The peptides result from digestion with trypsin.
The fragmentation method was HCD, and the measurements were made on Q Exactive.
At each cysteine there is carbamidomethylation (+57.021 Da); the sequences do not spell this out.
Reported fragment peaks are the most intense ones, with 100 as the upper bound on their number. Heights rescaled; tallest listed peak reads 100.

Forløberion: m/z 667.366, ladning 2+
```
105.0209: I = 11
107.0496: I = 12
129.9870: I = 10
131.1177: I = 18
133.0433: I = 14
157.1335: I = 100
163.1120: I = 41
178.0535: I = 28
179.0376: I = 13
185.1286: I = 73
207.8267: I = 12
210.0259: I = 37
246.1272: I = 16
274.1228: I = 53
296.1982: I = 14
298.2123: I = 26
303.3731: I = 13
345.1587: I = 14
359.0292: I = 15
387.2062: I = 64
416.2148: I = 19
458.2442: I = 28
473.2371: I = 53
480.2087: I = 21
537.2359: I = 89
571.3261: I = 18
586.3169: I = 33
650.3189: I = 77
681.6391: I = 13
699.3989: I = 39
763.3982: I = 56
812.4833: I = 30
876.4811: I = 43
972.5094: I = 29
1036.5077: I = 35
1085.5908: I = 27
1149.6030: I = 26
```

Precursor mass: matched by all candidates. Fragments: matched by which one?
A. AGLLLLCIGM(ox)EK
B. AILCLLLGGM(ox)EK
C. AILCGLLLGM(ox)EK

The answer is B.

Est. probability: 0.99
Marked peaks:
133.0433 → imm C(cam)
157.1335 → a2
185.1286 → b2
246.1272 → int. LC-CO
274.1228 → int. LC
298.2123 → b3
387.2062 → int. ILC
416.2148 → y4-CH4SO
458.2442 → b4
473.2371 → y5-CH4SO
480.2087 → y4
537.2359 → y5
571.3261 → b5
586.3169 → y6-CH4SO
650.3189 → y6
699.3989 → y7-CH4SO
763.3982 → y7
812.4833 → y8-CH4SO
876.4811 → y8
1036.5077 → y9
1149.6030 → y10